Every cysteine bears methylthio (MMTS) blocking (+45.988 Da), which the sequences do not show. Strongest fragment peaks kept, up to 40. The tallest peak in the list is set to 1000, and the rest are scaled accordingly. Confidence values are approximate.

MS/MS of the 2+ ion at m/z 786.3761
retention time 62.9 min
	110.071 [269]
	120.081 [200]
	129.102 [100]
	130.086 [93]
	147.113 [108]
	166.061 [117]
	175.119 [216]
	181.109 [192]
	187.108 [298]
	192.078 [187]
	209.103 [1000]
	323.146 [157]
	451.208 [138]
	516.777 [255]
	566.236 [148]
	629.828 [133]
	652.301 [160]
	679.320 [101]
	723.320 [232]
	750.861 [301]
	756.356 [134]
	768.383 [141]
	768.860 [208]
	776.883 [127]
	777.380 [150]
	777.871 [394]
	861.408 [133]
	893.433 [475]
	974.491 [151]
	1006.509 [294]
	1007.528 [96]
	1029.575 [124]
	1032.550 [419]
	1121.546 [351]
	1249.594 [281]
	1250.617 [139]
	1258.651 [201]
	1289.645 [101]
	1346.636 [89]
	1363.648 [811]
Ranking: {"AHNQDLGLAGSCLAR": 0.99}
Modifications: only the fixed ones
Chemical formula: C63H106N22O21S2
Monoisotopic mass: 1570.7344 Da
Precursor error: +2.0 ppm
Residues the ladder does not order: G7-L8, G10-A14
Fragment annotation: {"175.119": "y1", "652.301": "y6", "723.320": "y7", "893.433": "y9", "1006.509": "y10", "1121.546": "y11", "1249.594": "y12", "1363.648": "y13", "750.861": "y14^2+", "209.103": "b2", "323.146": "b3", "451.208": "b4", "566.236": "b5", "679.320": "b6", "1346.636": "y13-NH3", "181.109": "a2", "777.380": "parent-H2O^2+", "777.871": "parent-NH3^2+", "110.071": "immonium H"}

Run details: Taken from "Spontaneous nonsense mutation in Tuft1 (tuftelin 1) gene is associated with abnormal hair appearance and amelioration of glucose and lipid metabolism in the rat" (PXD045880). The sample under study is from Rattus norvegicus. Proteolytic enzyme: trypsin. Run on Orbitrap Exploris 480, fragmented with HCD.